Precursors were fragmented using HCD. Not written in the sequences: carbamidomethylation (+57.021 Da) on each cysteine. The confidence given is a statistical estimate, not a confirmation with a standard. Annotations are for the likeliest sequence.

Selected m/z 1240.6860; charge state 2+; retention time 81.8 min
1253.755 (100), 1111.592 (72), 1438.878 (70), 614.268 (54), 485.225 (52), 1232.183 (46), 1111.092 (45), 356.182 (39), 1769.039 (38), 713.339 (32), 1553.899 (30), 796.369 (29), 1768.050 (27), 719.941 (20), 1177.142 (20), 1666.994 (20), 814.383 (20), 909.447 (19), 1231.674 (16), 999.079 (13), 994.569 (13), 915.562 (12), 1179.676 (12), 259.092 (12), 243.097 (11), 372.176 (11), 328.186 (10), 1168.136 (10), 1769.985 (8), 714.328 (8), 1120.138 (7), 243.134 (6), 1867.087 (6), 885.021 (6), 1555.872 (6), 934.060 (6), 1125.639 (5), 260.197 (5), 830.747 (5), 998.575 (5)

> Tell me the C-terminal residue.
K, lysine.

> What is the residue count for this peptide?
A total of 22 residues.

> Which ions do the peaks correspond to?
* 1253.755 = y11
* 1111.592 = b20++ iso1
* 1438.878 = y13
* 614.268 = b5
* 485.225 = b4
* 1232.183 = p-NH3++
* 1111.092 = b20++
* 356.182 = b3
* 1769.039 = y16 iso1
* 713.339 = b6
* 1553.899 = y14
* 796.369 = b7-H2O
* 1768.050 = y16
* 719.941 = y13++
* 1666.994 = y15
* 814.383 = b7
* 909.447 = b8-H2O
* 1231.674 = p-H2O++
* 915.562 = y8
* 259.092 = int(EE)
* 243.097 = b2
* 372.176 = int(ELE)
* 328.186 = a3
* 243.134 = int(EL)
* 1867.087 = y17
* 934.060 = y17++
* 260.197 = y2
* 998.575 = y18++

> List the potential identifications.
[+42.0106]-AELEEVTLDGKPLQALRVTDLK
Estimated probability: 99%